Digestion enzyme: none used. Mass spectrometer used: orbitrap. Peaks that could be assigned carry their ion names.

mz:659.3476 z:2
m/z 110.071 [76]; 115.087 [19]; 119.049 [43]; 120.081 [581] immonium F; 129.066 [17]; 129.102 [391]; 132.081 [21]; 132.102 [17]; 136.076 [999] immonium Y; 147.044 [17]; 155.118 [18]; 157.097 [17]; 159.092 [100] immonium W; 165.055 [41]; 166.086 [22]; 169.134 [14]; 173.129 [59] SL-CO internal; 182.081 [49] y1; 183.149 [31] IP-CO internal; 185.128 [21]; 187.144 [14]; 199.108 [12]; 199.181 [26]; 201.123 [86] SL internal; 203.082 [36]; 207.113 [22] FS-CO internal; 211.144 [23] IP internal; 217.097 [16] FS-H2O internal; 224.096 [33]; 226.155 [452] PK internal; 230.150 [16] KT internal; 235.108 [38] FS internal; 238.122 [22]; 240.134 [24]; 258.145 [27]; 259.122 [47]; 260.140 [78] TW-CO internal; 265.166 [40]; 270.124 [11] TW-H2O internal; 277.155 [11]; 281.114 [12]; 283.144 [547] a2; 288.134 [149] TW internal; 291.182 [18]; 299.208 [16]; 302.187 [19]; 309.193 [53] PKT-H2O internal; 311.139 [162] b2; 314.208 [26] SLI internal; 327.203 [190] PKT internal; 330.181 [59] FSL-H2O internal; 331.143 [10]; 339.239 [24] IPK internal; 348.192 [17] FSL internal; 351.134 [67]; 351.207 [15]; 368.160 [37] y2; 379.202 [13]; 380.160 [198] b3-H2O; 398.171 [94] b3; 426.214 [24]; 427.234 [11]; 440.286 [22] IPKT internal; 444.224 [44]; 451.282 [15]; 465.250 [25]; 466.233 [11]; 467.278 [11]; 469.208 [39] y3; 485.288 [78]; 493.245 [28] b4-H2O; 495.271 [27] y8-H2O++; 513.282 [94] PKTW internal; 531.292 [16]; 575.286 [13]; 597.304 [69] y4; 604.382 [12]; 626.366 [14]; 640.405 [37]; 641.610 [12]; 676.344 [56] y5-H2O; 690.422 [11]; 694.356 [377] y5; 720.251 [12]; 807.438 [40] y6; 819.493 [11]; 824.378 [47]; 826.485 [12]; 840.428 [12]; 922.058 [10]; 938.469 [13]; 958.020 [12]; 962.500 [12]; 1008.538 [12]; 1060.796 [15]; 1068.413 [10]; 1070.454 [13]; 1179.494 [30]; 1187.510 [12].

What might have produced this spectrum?
YFSLIPKTWY (0.99)

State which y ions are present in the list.
y1, y2, y3, y4, y5 and y6.

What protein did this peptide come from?
C-type lectin domain family 4 member K (CD207, Q9UJ71), residues 208 to 217.